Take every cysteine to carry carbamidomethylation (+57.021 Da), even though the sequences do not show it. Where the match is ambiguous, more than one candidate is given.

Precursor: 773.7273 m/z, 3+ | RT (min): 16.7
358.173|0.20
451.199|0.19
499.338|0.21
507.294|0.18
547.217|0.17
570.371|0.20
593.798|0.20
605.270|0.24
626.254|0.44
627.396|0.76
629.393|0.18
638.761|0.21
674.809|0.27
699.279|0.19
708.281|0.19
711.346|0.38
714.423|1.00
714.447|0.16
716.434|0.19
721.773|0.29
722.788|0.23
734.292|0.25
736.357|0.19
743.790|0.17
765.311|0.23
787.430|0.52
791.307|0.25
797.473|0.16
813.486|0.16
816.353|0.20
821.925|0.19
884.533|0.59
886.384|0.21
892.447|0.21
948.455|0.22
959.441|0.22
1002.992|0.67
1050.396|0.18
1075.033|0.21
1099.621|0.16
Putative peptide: LGGSGDATSGTAASSSGAAVSGAVPRK, 90%
Modifications: none
Molecular formula: C93H159N31O38
Precursor error: +6.0 ppm
Backbone bonds with an ion: 10 of 26
Protein match: Dynamin-related GTPase (CHLRE_17g724150v5, A0A2K3CQI1)
Organism: Chlamydomonas reinhardtii
Fragment matches:
499.34  y4
570.37  y5
627.40  y6
714.42  y7
813.49  y8
884.53  y9
1099.62  y12
787.43  y18++
1002.99  y23++
1075.03  y25++
821.93  y19-H2O++
886.38  b11-H2O

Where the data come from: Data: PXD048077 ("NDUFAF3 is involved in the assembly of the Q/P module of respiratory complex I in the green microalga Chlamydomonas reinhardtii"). Taxonomy: Chlamydomonas reinhardtii. The sample: material: purified mitochondria; extract: immunoprecipitation eluate. Digestion enzyme: trypsin. The spectra were recorded on Q Exactive.